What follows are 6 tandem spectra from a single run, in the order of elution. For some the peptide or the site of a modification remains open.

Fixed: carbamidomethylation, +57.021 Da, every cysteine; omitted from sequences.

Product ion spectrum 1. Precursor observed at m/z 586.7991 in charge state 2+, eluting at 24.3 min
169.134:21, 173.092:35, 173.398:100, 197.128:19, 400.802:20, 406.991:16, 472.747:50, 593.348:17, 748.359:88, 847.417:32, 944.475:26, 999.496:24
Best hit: DLPVGATTQDR [probable, 90%]
Molecular formula: C48H81N15O19 | Monoisotopic mass: 1171.5833 Da | Backbone bonds with an ion: 3 of 10 | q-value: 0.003 | Source protein: NADH-quinone oxidoreductase subunit E (nuoE, A0A0D8FWK8)
Annotated peaks: 748.359: y(7); 847.417: y(8); 944.475: y(9); 472.747: y(9) 2+; 169.134: int(PV-CO); 173.092: int(AT); 197.128: int(PV)

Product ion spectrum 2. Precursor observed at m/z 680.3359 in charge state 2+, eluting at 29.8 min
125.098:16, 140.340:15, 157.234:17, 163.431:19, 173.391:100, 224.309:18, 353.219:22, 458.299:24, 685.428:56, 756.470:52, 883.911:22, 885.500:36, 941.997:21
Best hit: DETEEAGGLPTIK [probable, 90%]
Molecular formula: C57H94N14O24 | Monoisotopic mass: 1358.6565 Da | Backbone bonds with an ion: 4 of 12 | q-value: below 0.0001 | Source protein: DNA-directed RNA polymerase subunit beta (rpoB, A0A0D8FWV3)
Annotated peaks: 458.299: y(4); 685.428: y(7); 756.470: y(8); 885.500: y(9)

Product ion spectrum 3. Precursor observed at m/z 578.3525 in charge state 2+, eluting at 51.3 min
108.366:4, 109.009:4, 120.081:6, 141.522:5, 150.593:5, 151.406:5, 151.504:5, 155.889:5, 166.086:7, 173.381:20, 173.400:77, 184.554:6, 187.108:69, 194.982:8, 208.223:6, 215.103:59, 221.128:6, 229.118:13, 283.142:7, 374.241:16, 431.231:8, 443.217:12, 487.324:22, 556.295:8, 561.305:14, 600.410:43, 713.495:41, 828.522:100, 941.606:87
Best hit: DVIDIILNLK [secure, 99%]
Molecular formula: C53H94N12O16 | Monoisotopic mass: 1154.6911 Da | Backbone bonds with an ion: 6 of 9 | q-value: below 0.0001 | Source protein: DNA-directed RNA polymerase subunit alpha (rpoA, A0A0D8FWV2)
Annotated peaks: 374.241: y(3); 487.324: y(4); 600.410: y(5); 713.495: y(6); 828.522: y(7); 941.606: y(8); 215.103: b(2); 443.217: b(4); 556.295: b(5); 187.108: a(2); 229.118: int(ID)

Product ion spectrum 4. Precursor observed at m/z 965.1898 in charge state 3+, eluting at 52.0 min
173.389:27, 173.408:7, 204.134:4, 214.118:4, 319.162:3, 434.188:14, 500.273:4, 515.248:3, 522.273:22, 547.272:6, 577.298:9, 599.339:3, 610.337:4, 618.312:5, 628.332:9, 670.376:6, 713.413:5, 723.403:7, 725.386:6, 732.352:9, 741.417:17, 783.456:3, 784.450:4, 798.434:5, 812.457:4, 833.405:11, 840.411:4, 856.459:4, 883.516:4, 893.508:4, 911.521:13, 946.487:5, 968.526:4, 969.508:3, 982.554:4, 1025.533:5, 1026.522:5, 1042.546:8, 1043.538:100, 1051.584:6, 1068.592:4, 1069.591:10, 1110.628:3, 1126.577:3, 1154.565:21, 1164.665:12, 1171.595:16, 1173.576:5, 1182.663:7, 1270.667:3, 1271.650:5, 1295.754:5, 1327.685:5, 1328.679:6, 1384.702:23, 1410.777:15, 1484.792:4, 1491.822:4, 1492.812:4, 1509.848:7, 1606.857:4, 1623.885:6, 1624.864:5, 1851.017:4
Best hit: LGQSQ[Deamidated]LLGLGTILDVGGVQPLTNALN[Deamidated]DGK [uncertain, 50%]; else LGQ[Deamidated]SQLLGLGTILDVGGVQPLTNALN[Deamidated]DGK [uncertain, 45%]
The site of the modification is ambiguous.
Source protein: D-alanyl-D-alanine carboxypeptidase (FEAC_08450, A0A0D8FWD0)
Annotated peaks, taking the likeliest candidate: 204.134: y(2); 319.162: y(3); 434.188: y(4); 547.272: y(5); 618.312: y(6); 732.352: y(7); 833.405: y(8); 946.487: y(9); 1043.538: y(10); 522.273: y(10) 2+; 1171.595: y(11); 1270.667: y(12); 1327.685: y(13); 1384.702: y(14); 856.459: y(17) 2+; 515.248: b(5); 628.332: b(6); 741.417: b(7); 798.434: b(8); 911.521: b(9); 968.526: b(10); 1069.591: b(11); 1182.663: b(12); 1295.754: b(13); 1410.777: b(14); 1509.848: b(15); 1623.885: b(17); 1851.017: b(19); 1025.533: y(10)-H2O; 1026.522: y(10)-NH3; 1154.565: y(11)-NH3; 577.298: y(11)-H2O 2+; 723.403: b(7)-H2O; 893.508: b(9)-H2O; 1051.584: b(11)-H2O; 1164.665: b(12)-H2O; 1491.822: b(15)-H2O; 1492.812: b(15)-NH3; 1606.857: b(17)-NH3; 214.118: int(VGG); 1328.679: y(13) isotope

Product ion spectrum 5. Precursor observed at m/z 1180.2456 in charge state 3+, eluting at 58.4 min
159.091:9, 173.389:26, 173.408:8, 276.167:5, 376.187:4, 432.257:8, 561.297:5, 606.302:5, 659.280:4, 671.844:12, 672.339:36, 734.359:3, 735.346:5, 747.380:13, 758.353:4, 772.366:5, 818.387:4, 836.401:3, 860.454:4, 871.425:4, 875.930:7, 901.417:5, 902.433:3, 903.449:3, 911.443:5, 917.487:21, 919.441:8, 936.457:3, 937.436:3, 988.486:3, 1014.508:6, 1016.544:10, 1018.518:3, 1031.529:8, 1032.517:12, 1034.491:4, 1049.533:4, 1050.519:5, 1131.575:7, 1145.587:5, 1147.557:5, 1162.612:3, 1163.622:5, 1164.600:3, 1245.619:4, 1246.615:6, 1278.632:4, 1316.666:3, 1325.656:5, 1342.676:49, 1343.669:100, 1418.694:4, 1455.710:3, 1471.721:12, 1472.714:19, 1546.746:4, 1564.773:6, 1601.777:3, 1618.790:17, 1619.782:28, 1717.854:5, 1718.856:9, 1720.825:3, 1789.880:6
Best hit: LFN[Deamidated]MVETTILDGTQWAVFEPNDVGLWEGVTR [probable, 95%]
Molecular formula: C161H240N38O50S | Monoisotopic mass: 3537.7126 Da | Backbone bonds with an ion: 20 of 30 | Source protein: Phage tail sheath protein (FEAC_28460, A0A0D8FR14)
Annotated peaks: 276.167: y(2); 432.257: y(4); 561.297: y(5); 747.380: y(6); 860.454: y(7); 917.487: y(8); 1016.544: y(9); 1131.575: y(10); 1245.619: y(11); 1342.676: y(12); 671.844: y(12) 2+; 1471.721: y(13); 1618.790: y(14); 1717.854: y(15); 376.187: b(3); 606.302: b(5); 735.346: b(6); 937.436: b(8); 1050.519: b(9); 1278.632: b(11); 1564.773: b(14); 1325.656: y(12)-NH3; 1601.777: y(14)-NH3; 1343.669: y(24)-NH3 2+; 818.387: b(7)-H2O; 1032.517: b(9)-H2O; 1145.587: b(10)-H2O; 1418.694: b(13)-H2O; 1546.746: b(14)-H2O; 159.091: imm(W); 1472.714: y(13) isotope; 1619.782: y(14) isotope; 1718.856: y(15) isotope

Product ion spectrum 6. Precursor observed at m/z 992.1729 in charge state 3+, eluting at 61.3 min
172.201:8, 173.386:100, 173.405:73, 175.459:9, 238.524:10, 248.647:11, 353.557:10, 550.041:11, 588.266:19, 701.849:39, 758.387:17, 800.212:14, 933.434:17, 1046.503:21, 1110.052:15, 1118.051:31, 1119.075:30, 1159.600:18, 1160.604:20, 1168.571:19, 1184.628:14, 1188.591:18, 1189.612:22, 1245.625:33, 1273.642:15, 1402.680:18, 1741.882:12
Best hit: IAAQEAGYELLNELLTGPSGLVFSGPDAAA [probable, 90%]
Molecular formula: C133H208N32O45 | Monoisotopic mass: 2973.4971 Da | Backbone bonds with an ion: 8 of 29 | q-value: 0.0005 | Source protein: Large ribosomal subunit protein uL10 (rplJ, A0A0D8FWM3)
Annotated peaks: 588.266: y(7); 1188.591: y(13); 1245.625: y(14); 933.434: b(9); 1046.503: b(10); 1159.600: b(11); 1273.642: b(12); 1402.680: b(13); 1160.604: b(11) isotope

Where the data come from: Organism(s): Ferrimicrobium acidiphilum DSM 19497. Experimental condition: run type: fraction series; strain: DSM 19497; material: cells; fraction: basic reverse phase fraction 03. The digesting enzyme was trypsin. Instrument and fragmentation method: Orbitrap Fusion, HCD.